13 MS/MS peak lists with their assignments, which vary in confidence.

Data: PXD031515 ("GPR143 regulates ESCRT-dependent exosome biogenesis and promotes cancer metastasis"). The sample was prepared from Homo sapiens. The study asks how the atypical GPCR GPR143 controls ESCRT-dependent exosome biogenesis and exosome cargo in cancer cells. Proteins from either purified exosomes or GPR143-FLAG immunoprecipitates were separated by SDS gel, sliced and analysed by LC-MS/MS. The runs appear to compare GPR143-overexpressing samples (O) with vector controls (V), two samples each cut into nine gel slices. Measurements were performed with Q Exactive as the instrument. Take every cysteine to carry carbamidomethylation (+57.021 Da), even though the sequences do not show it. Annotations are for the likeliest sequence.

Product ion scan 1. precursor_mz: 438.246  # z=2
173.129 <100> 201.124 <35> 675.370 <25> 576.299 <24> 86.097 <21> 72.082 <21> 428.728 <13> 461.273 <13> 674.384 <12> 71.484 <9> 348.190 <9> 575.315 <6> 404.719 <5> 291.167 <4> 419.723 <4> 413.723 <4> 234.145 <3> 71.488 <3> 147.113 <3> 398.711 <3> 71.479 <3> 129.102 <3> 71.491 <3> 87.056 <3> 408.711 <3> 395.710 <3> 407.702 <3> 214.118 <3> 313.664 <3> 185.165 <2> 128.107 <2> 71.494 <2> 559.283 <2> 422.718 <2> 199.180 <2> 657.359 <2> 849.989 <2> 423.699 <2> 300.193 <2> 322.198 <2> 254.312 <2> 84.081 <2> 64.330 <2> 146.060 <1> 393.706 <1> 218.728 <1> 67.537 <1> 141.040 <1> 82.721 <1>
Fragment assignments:
y1 +K 147.113
y5 576.299
y6 +V 675.370
b6 657.359
y1-H2O 129.102
y2-NH3 201.124
y7-NH3^2+ 393.706
precursor-H2O^2+ 428.728
imm V 72.082
imm K-NH3 84.081
imm N 87.056
Plausible peptides:
* AKVNM[Oxidation]PAK with an M+1 precursor | high, 99%
Theoretical neutral mass: 873.4742 Da
Species: Homo sapiens
Measured neutral mass: 874.477 Da (M+1 peak)

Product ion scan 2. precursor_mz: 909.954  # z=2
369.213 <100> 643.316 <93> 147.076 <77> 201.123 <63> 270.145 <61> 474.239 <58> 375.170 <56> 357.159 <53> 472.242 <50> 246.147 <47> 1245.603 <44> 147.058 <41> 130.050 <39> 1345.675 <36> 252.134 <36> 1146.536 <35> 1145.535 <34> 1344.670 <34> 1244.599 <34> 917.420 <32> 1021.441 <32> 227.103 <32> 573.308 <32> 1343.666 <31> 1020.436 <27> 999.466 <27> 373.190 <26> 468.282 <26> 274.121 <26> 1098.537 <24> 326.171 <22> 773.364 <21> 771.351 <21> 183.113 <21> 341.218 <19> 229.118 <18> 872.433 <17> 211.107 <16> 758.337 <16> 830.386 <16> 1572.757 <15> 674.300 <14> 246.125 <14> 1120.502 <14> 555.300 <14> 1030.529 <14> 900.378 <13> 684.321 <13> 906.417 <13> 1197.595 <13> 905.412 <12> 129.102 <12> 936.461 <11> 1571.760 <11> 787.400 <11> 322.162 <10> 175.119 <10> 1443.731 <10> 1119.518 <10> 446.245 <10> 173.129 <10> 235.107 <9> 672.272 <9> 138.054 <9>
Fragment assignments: no ion series assigned
Plausible peptides: unknown
Measured neutral mass: 1817.893 Da

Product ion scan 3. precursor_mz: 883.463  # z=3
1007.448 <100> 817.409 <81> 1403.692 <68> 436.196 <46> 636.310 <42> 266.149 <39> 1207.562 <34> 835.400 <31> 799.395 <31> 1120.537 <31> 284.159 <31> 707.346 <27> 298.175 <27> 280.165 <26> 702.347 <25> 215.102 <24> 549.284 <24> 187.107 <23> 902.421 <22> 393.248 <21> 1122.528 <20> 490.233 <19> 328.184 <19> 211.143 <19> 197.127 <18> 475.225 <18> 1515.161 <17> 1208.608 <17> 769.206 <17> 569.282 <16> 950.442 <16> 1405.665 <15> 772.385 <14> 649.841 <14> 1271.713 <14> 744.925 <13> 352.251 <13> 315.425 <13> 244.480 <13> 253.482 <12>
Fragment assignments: no ion series assigned
Plausible peptides: unidentified
Measured neutral mass: 2647.367 Da

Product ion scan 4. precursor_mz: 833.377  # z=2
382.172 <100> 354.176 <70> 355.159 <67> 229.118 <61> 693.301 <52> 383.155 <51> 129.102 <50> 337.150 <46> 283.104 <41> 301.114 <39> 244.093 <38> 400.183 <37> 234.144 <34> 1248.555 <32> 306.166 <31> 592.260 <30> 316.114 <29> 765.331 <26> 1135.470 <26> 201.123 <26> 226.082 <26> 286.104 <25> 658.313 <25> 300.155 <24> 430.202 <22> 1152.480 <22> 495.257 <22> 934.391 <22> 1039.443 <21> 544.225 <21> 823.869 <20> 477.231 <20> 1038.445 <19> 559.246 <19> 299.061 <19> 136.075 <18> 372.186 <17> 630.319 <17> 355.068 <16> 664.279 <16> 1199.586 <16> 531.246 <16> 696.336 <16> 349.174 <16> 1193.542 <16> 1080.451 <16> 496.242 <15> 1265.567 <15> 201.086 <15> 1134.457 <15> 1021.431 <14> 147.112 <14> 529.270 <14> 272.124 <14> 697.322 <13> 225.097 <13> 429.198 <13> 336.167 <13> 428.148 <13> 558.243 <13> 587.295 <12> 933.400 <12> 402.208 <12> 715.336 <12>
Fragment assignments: no ion series assigned
Plausible peptides: unidentified
Measured neutral mass: 1664.739 Da

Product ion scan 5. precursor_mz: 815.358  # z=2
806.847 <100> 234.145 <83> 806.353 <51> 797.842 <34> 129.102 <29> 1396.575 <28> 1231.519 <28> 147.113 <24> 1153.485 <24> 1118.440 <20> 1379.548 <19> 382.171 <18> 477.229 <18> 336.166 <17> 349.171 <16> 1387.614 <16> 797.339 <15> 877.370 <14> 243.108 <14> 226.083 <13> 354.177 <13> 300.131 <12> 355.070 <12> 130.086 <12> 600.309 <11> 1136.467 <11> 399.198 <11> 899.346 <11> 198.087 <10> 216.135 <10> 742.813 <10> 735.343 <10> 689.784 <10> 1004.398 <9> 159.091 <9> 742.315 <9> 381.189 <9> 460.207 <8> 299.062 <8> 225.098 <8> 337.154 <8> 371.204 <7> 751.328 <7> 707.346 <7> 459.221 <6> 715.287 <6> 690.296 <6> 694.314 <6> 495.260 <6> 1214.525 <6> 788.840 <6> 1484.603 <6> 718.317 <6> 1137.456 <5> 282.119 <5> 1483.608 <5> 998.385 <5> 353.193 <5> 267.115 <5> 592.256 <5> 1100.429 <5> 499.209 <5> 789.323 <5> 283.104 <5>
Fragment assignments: no ion series assigned
Plausible peptides: unassigned
Measured neutral mass: 1628.701 Da

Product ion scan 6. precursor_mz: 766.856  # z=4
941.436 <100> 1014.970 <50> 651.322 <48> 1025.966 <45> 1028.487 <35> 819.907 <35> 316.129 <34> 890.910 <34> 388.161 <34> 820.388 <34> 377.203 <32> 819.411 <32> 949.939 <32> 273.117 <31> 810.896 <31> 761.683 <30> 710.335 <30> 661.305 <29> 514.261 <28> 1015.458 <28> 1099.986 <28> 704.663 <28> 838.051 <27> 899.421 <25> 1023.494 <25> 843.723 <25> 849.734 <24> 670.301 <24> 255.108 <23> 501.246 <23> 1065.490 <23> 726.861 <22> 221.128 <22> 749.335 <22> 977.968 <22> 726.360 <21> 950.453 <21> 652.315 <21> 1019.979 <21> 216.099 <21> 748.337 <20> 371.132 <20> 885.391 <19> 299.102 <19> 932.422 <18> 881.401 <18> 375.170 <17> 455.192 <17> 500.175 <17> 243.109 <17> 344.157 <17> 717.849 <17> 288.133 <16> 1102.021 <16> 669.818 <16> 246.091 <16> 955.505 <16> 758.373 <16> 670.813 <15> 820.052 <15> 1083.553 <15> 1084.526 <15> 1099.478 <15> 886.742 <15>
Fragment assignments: no ion series assigned
Plausible peptides: unidentified
Measured neutral mass: 3063.395 Da

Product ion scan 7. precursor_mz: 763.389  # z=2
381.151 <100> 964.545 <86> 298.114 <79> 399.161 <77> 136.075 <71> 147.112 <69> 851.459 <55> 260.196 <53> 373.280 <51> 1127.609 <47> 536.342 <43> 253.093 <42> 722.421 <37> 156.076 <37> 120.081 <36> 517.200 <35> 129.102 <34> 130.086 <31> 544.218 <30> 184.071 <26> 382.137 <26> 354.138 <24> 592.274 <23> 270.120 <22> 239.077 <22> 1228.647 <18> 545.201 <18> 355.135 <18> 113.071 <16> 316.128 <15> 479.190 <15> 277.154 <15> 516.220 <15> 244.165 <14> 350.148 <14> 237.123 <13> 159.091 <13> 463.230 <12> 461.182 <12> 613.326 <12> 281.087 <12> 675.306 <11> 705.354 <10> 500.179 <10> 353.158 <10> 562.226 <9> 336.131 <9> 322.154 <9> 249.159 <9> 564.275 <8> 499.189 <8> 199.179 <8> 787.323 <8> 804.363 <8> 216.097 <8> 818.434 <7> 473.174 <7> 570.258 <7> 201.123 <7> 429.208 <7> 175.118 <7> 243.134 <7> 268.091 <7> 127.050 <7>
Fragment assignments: no ion series assigned
Plausible peptides: unassigned
Measured neutral mass: 1524.763 Da

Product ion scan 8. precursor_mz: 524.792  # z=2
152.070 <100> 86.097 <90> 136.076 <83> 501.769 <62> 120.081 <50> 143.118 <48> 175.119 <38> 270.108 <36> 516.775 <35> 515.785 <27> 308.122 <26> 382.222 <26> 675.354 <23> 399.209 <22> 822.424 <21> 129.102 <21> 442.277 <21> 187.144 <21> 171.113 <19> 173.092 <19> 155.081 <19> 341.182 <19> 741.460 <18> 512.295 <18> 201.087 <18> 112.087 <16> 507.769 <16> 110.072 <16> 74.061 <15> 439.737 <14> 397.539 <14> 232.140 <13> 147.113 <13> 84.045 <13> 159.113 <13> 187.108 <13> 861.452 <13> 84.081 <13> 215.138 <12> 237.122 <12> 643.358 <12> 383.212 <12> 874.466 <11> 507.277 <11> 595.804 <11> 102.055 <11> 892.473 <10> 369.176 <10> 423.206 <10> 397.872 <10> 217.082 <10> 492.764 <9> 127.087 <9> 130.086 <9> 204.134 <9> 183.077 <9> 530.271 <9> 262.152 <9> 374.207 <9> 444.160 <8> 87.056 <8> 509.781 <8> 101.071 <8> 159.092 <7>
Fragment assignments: no ion series assigned
Plausible peptides: unknown
Measured neutral mass: 1047.569 Da

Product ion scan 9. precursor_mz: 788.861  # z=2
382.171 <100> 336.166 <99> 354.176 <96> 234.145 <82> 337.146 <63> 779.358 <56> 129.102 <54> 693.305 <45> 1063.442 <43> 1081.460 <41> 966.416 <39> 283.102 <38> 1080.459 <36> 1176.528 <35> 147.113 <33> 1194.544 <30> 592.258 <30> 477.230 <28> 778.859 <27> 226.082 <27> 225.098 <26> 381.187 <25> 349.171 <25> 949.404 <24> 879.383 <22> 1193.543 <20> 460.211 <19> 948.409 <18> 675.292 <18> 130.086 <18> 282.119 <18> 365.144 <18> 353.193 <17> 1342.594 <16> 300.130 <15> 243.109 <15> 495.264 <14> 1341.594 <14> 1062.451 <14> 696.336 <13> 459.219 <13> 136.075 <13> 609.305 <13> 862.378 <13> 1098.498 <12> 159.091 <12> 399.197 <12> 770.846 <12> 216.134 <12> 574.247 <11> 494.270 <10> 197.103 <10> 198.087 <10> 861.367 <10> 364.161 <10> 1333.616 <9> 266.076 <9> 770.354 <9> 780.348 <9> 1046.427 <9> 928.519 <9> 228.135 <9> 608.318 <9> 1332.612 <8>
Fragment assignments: no ion series assigned
Plausible peptides: no peptide assigned
Measured neutral mass: 1575.707 Da

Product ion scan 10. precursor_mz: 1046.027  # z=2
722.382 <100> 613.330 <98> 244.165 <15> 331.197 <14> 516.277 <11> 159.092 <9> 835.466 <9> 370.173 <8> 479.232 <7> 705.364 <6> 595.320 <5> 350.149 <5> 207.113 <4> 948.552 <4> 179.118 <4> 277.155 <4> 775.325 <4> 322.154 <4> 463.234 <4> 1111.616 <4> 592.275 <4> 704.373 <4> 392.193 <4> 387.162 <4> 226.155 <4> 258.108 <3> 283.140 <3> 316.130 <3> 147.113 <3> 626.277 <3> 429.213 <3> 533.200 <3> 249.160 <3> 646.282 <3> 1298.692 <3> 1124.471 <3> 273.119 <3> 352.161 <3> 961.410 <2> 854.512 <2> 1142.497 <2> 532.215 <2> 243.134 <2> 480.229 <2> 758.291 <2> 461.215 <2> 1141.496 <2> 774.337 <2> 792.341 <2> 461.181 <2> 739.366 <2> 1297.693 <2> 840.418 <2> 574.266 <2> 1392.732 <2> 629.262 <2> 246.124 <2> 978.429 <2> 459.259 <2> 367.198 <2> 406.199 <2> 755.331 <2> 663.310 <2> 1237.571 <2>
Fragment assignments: no ion series assigned
Plausible peptides: no peptide assigned
Measured neutral mass: 2090.039 Da

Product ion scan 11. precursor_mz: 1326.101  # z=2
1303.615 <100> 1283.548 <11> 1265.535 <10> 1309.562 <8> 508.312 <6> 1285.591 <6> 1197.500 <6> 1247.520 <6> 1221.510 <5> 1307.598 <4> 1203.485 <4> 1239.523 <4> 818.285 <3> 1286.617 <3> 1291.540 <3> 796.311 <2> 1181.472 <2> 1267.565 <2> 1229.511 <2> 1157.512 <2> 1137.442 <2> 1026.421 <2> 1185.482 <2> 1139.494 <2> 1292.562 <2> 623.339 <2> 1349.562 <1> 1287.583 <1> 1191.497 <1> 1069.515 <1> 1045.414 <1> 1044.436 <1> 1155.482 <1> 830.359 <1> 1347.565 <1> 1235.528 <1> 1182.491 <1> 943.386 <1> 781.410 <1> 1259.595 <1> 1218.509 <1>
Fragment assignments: no ion series assigned
Plausible peptides: no peptide assigned
Measured neutral mass: 2650.187 Da

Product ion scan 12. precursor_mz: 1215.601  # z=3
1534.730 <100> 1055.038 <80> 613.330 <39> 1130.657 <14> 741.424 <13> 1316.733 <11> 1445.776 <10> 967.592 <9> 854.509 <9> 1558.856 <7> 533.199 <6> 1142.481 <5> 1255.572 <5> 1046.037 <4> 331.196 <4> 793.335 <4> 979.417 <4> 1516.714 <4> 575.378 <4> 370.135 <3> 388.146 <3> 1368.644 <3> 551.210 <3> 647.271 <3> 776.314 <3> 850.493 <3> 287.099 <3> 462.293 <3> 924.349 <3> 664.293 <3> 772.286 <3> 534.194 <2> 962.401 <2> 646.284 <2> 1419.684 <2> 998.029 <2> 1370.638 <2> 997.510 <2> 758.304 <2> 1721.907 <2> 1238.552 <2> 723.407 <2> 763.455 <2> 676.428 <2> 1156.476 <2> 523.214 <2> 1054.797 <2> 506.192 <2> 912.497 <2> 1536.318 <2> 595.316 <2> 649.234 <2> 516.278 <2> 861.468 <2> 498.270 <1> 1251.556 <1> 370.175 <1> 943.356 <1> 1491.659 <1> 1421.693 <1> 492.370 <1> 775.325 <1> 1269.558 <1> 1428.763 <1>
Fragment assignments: no ion series assigned
Plausible peptides: no reliable match
Measured neutral mass: 3643.781 Da

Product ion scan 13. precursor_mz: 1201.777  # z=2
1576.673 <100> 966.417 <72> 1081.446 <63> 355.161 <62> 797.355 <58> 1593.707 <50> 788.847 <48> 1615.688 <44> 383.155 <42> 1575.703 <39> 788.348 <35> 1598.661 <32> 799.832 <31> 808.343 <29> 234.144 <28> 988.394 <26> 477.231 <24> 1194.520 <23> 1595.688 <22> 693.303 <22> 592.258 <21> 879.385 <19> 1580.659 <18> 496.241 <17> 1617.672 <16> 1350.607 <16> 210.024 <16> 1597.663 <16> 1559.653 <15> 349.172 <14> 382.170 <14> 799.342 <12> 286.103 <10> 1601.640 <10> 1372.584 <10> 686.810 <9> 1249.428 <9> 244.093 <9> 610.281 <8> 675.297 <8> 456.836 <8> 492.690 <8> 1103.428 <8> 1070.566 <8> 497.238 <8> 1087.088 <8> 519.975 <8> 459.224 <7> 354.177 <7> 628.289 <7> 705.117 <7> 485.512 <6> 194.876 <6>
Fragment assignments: no ion series assigned
Plausible peptides: not identified
Measured neutral mass: 2401.539 Da